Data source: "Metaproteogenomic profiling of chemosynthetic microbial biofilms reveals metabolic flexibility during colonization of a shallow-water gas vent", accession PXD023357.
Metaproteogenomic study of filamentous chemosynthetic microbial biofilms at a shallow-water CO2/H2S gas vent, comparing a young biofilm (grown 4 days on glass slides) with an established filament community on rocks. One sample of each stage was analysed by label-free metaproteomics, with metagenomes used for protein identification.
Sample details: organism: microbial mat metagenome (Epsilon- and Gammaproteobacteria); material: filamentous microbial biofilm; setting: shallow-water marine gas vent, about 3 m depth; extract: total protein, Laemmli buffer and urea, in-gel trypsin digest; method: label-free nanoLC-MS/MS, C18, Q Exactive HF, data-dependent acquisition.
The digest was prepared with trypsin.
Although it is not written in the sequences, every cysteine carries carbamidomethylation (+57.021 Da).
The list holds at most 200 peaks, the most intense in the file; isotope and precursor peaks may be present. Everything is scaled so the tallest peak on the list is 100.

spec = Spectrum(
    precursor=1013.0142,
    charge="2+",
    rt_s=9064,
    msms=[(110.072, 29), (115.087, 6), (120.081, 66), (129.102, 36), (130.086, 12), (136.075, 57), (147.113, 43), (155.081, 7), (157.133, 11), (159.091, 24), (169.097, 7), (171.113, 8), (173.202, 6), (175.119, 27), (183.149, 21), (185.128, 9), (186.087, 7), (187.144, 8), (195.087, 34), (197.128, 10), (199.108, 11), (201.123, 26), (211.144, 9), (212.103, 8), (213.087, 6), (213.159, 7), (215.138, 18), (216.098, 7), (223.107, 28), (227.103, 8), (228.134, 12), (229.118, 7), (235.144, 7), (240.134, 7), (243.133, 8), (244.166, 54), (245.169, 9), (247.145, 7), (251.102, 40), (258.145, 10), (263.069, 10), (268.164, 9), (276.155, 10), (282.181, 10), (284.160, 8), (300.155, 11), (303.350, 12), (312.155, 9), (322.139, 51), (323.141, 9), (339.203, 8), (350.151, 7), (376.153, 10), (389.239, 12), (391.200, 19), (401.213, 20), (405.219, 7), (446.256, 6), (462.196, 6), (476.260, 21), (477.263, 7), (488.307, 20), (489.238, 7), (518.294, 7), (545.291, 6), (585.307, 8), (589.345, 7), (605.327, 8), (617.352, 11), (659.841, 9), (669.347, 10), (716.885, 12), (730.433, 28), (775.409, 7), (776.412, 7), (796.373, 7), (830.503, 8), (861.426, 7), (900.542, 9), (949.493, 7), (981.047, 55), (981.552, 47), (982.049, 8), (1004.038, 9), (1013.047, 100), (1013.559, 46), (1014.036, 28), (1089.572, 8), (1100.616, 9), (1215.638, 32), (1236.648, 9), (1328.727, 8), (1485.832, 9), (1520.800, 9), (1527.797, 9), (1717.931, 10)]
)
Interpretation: SYAIDM[Oxidation]LDEAAVLEVIEK (90%)
Modifications: oxidation on M6 | Molecular formula: C89H145N19O32S | Calculated mass: 2024.0024 Da | Matched intensity: 29% | Cleavages seen: 12 of 17 | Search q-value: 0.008 | Neutral mass: 2024.014 Da | Order not fixed by the main ion series: S1-Y2, I4-M6, E9-A10, A11-V12
Peak annotations: 129.102: y1-H2O | 130.086: y1-NH3 | 136.075: Y immonium | 147.113: y1 | 223.107: a2 | 251.102: b2 | 258.145: y2-H2O | 276.155: y2 | 300.155: int AID | 322.139: b3 | 323.141: b3+i | 376.153: int IDM[Oxidation] | 389.239: y3 | 488.307: y4 | 489.238: int IDM[Oxidation]L | 617.352: y5 | 730.433: y6 | 900.542: y8 | 1100.616: y10 | 1215.638: y11 | 1328.727: y12